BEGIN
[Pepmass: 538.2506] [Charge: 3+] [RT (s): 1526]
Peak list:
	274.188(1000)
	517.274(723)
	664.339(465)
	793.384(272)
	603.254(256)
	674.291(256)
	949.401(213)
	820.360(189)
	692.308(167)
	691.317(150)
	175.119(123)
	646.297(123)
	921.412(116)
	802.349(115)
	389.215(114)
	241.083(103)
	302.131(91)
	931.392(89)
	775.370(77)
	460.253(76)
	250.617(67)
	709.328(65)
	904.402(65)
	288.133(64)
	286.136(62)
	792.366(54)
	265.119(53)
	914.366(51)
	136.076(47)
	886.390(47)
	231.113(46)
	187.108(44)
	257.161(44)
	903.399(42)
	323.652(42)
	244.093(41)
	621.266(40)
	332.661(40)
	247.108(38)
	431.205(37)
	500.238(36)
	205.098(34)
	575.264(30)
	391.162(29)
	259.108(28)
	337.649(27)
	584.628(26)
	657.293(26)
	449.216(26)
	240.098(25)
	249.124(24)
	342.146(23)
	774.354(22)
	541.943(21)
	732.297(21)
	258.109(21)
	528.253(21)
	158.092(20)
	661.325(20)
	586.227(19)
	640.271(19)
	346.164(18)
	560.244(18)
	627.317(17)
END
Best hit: EYRD[Carbamidomethyl]AQEFGADVR, 80%; else [Carbamidomethyl]-EYRDAQEFGADVR, 10%
Positional isomers that this scan does not fully resolve.
Protein: Bromodomain-containing protein 4 (BRD4, O60885); Observed mass: 1611.730 Da
Peak labels for the first candidate:
mz,ion
136.076,Y immonium
158.092,y1-NH3
175.119,y1
205.098,FG internal
240.098,QE-H2O internal
244.093,D[Carbamidomethyl]A internal
257.161,y2-NH3
258.109,QE internal
265.119,a2
274.188,y2
302.131,b4-H2O^2
337.649,b5-H2O^2
389.215,y3
391.162,FGAD internal
431.205,b3-H2O
449.216,b3
460.253,y4
517.274,y5
528.253,RD[Carbamidomethyl]AQ internal
603.254,b4-H2O
621.266,b4
664.339,y6
674.291,b5-H2O
692.308,b5
775.370,y7-H2O
792.366,a6
793.384,y7
802.349,b6-H2O
820.360,b6
921.412,a7
931.392,b7-H2O
949.401,b7

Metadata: The sample under study is from Homo sapiens. The sample: strain: HEK293T; material: Myc-BRD4 immunoprecipitate gel band; genotype: overexpression of Myc-BRD4. The proteins underwent trypsin digestion. Spectra were recorded on Orbitrap Fusion Lumos using HCD fragmentation.